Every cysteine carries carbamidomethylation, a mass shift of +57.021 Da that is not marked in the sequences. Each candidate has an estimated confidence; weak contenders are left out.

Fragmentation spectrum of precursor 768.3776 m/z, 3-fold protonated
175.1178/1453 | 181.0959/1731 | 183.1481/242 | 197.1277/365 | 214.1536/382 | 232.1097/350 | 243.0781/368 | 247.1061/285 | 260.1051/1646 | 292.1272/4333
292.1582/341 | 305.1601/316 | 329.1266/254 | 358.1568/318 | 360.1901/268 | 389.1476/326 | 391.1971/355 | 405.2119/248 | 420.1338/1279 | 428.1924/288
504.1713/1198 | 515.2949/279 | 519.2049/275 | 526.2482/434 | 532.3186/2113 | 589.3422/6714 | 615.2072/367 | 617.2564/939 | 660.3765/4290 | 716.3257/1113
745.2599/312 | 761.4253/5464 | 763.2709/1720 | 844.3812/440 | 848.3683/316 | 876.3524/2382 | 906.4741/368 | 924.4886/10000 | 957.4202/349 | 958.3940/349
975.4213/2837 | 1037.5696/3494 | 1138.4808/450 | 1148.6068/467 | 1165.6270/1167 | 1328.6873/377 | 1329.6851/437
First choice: MQCVEDLVYQIYTAGPLFR, 0.99
Modifications: only the fixed ones
Molecular formula: C104H159N25O30S2
Calculated mass: 2302.1126 Da
Bond coverage: 14 of 18
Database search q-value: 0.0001
Protein: Large ribosomal subunit protein uL30 (AaeL_AAEL012585, Q0IEA4)
Position in protein: 199-217
Peak identities: y8 (924.4886), y5 (589.3422), y7 (761.4253), internal-YQ (292.1272), y6 (660.3765), y9 (1037.5696), b8 (975.4213), b7 (876.3524), y4 (532.3186), b6 (763.2709), b2 (260.1051), y1 (175.1178), b3 (420.1338), internal-CVED (504.1713), y10 (1165.6270), y10-NH3 (1148.6068), b9 (1138.4808), y11 iso1 (1329.6851), y11 (1328.6873), b2-NH3 (243.0781), y8-H2O (906.4741), internal-VYQ (391.1971), a2 (232.1097), b8-NH3 (958.3940), internal-CVE (389.1476), internal-EDL (358.1568), y2-NH3 (305.1601), b6-H2O (745.2599), y4-NH3 (515.2949), b4 (519.2049), internal-YQI (405.2119)

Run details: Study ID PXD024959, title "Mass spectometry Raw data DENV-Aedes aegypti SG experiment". Organisms in this study: Aedes aegypti and Dengue virus. Digestion of the proteins employed trypsin.